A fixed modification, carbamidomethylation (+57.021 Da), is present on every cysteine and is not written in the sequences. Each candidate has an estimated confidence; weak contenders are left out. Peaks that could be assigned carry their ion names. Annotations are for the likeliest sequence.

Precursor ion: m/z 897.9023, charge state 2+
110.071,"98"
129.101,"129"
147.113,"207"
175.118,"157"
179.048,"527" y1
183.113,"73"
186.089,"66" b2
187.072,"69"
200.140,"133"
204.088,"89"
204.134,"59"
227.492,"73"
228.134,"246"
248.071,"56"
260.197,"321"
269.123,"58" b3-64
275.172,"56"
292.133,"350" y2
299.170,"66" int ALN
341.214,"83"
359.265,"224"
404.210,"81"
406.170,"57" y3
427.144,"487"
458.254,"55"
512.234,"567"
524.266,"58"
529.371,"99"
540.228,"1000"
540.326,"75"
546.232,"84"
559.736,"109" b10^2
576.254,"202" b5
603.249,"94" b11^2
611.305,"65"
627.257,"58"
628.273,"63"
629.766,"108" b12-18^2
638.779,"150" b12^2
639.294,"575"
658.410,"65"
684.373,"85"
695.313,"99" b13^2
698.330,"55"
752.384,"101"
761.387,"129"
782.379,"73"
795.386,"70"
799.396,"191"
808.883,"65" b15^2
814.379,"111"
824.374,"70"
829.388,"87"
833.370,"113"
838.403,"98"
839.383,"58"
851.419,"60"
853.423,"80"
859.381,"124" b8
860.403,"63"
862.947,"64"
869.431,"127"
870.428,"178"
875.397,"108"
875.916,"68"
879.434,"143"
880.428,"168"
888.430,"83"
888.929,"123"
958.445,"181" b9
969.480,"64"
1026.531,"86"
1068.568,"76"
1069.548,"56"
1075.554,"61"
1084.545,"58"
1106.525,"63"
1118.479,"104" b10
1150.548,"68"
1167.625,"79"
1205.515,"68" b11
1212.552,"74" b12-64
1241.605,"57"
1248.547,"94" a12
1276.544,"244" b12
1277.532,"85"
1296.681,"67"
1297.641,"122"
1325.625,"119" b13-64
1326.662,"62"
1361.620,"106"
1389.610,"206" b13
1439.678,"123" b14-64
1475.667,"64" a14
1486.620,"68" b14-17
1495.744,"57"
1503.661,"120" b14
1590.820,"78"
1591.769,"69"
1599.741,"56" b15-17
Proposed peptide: GQM[+15.9949]SRPGEVCSALNLC (leaning, 80%); or GQMSRP[+15.9949]GEVCSALNLC (doubtful, 20%)
The site of the modification is ambiguous.
Species: Bos taurus
Neutral mass: 1793.790 Da

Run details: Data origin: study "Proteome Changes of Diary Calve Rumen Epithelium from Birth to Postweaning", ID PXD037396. Biological source: Bos taurus. Sample details: strain: Holstein; material: rumen epithelium. The proteins were cleaved with trypsin. MS instrument: Q Exactive HF | fragmentation: HCD.